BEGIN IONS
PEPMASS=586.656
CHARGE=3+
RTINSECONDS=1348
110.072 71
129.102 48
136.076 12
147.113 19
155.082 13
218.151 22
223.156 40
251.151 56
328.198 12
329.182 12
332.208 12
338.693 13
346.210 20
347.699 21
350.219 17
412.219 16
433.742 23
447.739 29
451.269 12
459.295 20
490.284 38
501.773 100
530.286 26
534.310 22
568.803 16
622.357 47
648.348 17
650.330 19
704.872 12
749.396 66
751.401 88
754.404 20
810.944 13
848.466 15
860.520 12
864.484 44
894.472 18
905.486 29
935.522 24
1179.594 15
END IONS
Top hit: HLVTKDEAIEYIQAK
Est. probability: 0.99
Not ruled out: none found
Modified residues: none
Monoisotopic mass: 1756.9359 Da
Share of listed intensity explained: 68%
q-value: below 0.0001
Protein: Large ribosomal subunit protein uL5 (rpl5, Q6LXE0)
Location: 159-173
Order taken from the database: none
Fragment annotation: 751.401 y6, 110.072 imm. H, 251.151 b2, 129.102 y1-H2O, 622.357 y5, 864.484 y7, 223.156 a2, 447.739 b8²⁺, 935.522 y8, 218.151 y2, 347.699 b6²⁺, 346.210 y3, 754.404 y13²⁺, 459.295 y4, 147.113 y1, 650.330 b11²⁺, 894.472 b8, 350.219 b3, 568.803 b10²⁺, 412.219 b7²⁺, 1179.594 y10, 338.693 b6-H2O²⁺, 810.944 y14²⁺, 451.269 b4, 329.182 y3-NH3, 136.076 imm. Y, 332.208 b3-H2O, 704.872 y12²⁺, 328.198 y3-H2O
Probable co-eluting peptide: LGPGVTNPYVR (2+, m/z 586.83): 648.348 y5, 749.396 y6, 848.466 y7, 905.486 y8

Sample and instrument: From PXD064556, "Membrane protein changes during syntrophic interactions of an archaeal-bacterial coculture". The study covers Nitratidesulfovibrio vulgaris str. Hildenborough and Methanococcus maripaludis S2. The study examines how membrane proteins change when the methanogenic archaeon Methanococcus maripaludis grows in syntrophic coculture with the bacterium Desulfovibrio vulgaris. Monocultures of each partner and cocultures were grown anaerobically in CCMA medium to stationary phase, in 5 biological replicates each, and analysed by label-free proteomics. Sample conditions: treatment: monoculture; material: whole cells; medium: CCMA medium, anaerobic, 37 °C; time: stationary phase. The proteins had been digested by trypsin. Spectra from Orbitrap Exploris 480, fragmentation method HCD.